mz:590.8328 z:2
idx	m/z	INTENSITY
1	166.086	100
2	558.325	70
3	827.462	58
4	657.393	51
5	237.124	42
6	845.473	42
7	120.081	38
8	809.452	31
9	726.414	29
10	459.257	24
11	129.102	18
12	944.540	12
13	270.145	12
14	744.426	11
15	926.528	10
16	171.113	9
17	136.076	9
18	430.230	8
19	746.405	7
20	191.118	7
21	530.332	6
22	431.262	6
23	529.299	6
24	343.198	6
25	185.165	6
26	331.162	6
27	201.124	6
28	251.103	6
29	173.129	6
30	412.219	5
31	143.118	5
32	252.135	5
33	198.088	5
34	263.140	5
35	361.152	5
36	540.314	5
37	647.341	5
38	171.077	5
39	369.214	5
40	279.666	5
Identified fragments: y1 (166.086); b6 (558.325); b9-18 (827.462); b7 (657.393); y2 (237.124); b9 (845.473); immonium F (120.081); b8-18 (726.414); b5 (459.257); b10 (944.540); b8 (744.426); b10-18 (926.528); internal VA (171.113); a6 (530.332); a5 (431.262); internal SGVV (343.198); internal SSGV (331.162); internal TV (201.124); internal TV-28 (173.129); internal VA-28 (143.118); b6-18 (540.314); b6^2 (279.666)
Call: KSSGVVVSTVAF (very high, 99%)
Monoisotopic mass: 1179.6499 Da | Bond coverage: 7 of 11 | Taxon: Caenorhabditis elegans | Observed mass: 1179.651 Da | Order not shown by the fragments: K1-V5

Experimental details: Taxon: Caenorhabditis elegans. Experimental condition: strain: syp-4::ha(ie29); gfp::cosa-1(meIs8); genotype: HA-tagged SYP-4, GFP-tagged COSA-1; material: meiotic nuclei from germline; time: young adult (48 hours after L1); medium: peptone-enriched nematode growth medium with E. coli OP50; treatment: bait: anti-HA antibody (SYP-4::HA); extract: anti-HA immunoprecipitation, in-gel digestion. The protease here was chymotrypsin.